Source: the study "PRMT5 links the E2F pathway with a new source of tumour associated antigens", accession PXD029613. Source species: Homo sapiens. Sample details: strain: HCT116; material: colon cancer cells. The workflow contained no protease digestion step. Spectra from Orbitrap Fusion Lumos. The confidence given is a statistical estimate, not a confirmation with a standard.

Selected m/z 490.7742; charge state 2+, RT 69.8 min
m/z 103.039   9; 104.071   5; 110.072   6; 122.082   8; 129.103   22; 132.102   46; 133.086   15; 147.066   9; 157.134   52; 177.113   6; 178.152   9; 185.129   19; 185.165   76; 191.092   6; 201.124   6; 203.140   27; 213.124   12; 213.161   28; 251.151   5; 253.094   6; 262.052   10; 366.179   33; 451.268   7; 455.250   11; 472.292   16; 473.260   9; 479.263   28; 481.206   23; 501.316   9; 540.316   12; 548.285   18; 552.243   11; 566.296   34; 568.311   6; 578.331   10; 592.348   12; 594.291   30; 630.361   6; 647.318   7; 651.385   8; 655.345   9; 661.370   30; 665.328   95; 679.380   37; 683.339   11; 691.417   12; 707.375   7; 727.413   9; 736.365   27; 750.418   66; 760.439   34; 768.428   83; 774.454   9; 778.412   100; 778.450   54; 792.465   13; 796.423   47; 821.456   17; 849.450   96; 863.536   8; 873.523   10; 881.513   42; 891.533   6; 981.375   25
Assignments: 110.072: Imm-H, 132.102: y1+, 157.134: a2+, 185.129: b2+, 203.140: y2+, 366.179: int. LDH, 479.263: int. LLDH, 481.206: int. LDHD, 568.311: y5+, 647.318: b6-H2O+, 665.328: b6+, 683.339: y6+, 750.418: a7+, 778.412: b7+, 796.423: y7+, 821.456: a8+, 849.450: b8+
Assignment: ALLDHDLAL, probability 0.99
Modifications: none
Elemental formula: C44H73N11O14
Mass error: +0.0 ppm
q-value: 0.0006
Protein match: THO complex subunit 2 (THOC2, Q8NI27)
Position in protein: 732-740
Observed mass: 979.534 Da